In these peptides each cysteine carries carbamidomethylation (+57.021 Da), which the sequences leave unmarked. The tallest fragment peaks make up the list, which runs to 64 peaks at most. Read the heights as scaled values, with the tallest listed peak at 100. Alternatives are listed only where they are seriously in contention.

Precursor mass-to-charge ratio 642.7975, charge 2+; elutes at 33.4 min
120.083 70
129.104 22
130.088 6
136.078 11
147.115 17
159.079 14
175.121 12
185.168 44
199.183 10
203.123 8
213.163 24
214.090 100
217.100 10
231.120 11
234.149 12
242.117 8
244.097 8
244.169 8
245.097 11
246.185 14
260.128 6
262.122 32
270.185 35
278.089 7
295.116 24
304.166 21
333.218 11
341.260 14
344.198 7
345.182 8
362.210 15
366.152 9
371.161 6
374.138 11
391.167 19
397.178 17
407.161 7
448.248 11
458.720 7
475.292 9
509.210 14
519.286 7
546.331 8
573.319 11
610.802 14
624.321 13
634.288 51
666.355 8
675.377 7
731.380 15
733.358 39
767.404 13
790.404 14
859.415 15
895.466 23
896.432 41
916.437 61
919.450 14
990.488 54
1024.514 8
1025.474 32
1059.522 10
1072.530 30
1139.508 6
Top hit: FM(ox)AEDEAIQSK
Assignment confidence: good
Not ruled out: none
Formula: C54H85N13O21S; Calculated monoisotopic mass: 1283.5704 Da; Bonds covered: 9 of 10; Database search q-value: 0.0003; Species: Brochothrix thermosphacta; Measured neutral mass: 1283.580 Da
Ions assigned:
| m/z | ion |
|---|---|
| 120.083 | imm. F |
| 129.104 | y1-H2O+ |
| 130.088 | y1-NH3+ |
| 147.115 | y1+ |
| 234.149 | y2+ |
| 295.116 | b2+ |
| 344.198 | y3-H2O+ |
| 345.182 | y3-NH3+ |
| 362.210 | y3+ |
| 366.152 | b3+ |
| 475.292 | y4+ |
| 546.331 | y5+ |
| 610.802 | precursor-CH4SO++ |
| 634.288 | precursor-NH3++ |
| 675.377 | y6+ |
| 790.404 | y7+ |
| 919.450 | y8+ |
| 990.488 | y9+ |

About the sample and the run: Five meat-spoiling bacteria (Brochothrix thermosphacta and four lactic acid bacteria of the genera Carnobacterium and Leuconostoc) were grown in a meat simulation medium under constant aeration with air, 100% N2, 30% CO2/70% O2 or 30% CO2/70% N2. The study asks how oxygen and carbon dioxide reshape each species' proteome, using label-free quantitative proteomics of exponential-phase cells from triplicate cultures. The protease here was trypsin. The mass spectrometer used was Q Exactive HF-X, with HCD as the fragmentation method.